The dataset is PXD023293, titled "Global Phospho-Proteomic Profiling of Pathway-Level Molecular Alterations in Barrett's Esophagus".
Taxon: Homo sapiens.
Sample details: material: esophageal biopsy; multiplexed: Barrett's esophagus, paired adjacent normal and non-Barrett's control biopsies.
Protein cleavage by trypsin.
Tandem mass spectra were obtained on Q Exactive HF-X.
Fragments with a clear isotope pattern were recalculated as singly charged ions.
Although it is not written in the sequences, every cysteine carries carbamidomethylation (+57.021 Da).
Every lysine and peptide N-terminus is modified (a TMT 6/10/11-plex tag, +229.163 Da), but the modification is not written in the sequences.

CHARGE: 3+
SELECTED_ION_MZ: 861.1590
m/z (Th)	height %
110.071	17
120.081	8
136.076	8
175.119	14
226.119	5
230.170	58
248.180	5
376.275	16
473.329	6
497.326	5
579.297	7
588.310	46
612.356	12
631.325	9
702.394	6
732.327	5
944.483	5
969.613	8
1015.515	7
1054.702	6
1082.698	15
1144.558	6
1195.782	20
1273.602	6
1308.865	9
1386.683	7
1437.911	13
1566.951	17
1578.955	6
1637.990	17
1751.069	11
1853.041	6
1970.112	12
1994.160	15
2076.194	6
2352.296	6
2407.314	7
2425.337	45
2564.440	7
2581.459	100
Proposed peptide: PAVDKLLLEEALQDSPQTR
Chance of being right: 0.99
Elemental formula: C108[13C]8H195N27[15N]2O36
Theoretical neutral mass: 2580.4529 Da
Share of listed intensity explained: 71%
Bond coverage: 12 of 18
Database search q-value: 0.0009
Species: Homo sapiens
Residues the ladder does not order: P1-V3, Q13-D14, S15-T18
Ions assigned:
175.119 → y1
226.119 → int(PQ)
230.170 → whole tag
497.326 → b3
588.310 → y5
612.356 → b4
944.483 → y8
969.613 → b5
1015.515 → y9
1054.702 → a6
1082.698 → b6
1144.558 → y10
1195.782 → b7
1273.602 → y11
1308.865 → b8
1386.683 → y12
1437.911 → b9
1566.951 → b10
1637.990 → b11
1751.069 → b12
1970.112 → y15
1994.160 → b14
2581.459 → parent